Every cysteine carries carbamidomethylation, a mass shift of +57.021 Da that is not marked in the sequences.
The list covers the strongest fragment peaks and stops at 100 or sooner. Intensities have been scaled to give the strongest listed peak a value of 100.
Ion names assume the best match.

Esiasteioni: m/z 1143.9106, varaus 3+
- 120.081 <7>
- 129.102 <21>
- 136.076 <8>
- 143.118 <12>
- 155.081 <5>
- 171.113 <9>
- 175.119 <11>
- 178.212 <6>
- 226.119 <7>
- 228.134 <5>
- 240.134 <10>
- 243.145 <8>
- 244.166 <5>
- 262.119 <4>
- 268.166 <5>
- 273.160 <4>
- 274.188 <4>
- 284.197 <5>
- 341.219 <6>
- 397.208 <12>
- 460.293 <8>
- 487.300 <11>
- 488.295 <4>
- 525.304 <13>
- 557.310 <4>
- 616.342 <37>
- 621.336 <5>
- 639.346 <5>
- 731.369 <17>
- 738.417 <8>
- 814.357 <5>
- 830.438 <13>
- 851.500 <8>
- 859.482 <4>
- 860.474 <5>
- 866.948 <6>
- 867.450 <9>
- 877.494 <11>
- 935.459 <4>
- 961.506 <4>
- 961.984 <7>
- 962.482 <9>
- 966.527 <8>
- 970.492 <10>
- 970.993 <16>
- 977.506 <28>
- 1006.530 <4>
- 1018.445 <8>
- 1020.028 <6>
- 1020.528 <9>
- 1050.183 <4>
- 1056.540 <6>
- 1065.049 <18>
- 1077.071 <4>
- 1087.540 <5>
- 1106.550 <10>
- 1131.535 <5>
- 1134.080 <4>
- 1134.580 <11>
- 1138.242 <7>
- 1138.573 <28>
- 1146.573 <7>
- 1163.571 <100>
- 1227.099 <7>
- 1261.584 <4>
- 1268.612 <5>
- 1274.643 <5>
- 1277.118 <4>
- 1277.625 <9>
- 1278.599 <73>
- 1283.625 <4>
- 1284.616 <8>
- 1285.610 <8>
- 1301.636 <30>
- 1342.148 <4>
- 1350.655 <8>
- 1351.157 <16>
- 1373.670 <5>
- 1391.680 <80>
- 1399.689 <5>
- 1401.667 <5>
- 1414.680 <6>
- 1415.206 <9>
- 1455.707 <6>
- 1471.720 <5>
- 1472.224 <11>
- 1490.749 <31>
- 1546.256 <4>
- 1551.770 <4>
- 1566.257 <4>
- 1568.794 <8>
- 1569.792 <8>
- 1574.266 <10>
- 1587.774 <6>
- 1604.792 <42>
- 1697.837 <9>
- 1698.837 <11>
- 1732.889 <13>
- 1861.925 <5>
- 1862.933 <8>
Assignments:
y1 +R	175.119
y2 +V	274.188
y4 +NV	487.300
y5 +E	616.342
y6 +D	731.369
y7 +V	830.438
y8 +F	977.506
y9 +E	1106.550
y10 +G	1163.571
y11 +D	1278.599
y12 +L	1391.680
y13 +V	1490.749
y14 +N	1604.792
y15 +K	1732.889
y15++	866.948
y16 +E	1861.925
y19++ +PGL	1065.049
y20++ +Y	1146.573
y22++ +TC	1277.118
y23++ +F	1350.655
y25++ +NK	1471.720
b2 +GL	171.113
b3 +L	284.197
b4 +G	341.219
b8	877.494
b10 +TC	1138.573
b11 +Y	1301.636
b13 +PG	1455.707
b14 +L	1568.794
b15 +E	1697.837
b17++ +KN	970.492
b18++ +V	1020.028
b20++ +LD	1134.080
b26++	1472.224
y12-H2O	1373.670
y14-NH3	1587.774
y19-NH3++	1056.540
y22-NH3++	1268.612
y23-NH3++	1342.148
b8-H2O	859.482
b8-NH3	860.474
b11-H2O	1283.625
b11-NH3	1284.616
b14-NH3	1551.770
b17-NH3++	961.984
a2	143.118
precursor-NH3+++	1138.242
internal PG	155.081
internal NK	243.145
internal FN	262.119
internal PGL	268.166
internal PGLE	397.208
internal PGLEK	525.304
internal PGLEKN	639.346
imm F	120.081
imm Y	136.076
y4 13C	488.295
y15++ 13C	867.450
b17-NH3++ 13C	962.482
b17++ 13C	970.993
b18++ 13C	1020.528
b20++ 13C	1134.580
y22++ 13C	1277.625
b11-NH3 13C	1285.610
y23++ 13C	1351.157
b14 13C	1569.792
b15 13C	1698.837
y16 13C	1862.933
Possible peptides: {"GLLGFNKFTCYPGLEKNVLDGEFVDENVVR": "99%"}
Modifications: only the fixed ones
Formula: C155H237N39O47S
Monoisotopic mass: 3428.7075 Da
Precursor error: +0.7 ppm
Matched intensity: 82%
Observed mass: 3428.710 Da
Order not shown by the fragments: G1-L2, N6-K7, T9-C10, P12-G13, N27-V28

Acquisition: Source species: Borreliella burgdorferi. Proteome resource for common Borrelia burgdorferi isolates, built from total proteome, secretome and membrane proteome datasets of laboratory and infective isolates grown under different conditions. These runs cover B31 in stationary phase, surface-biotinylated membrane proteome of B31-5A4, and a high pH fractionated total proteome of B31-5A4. Recorded for this sample: run type: fraction series; strain: B31-5A4; extract: total proteome, high pH reversed-phase fractionation; fraction: fraction 7.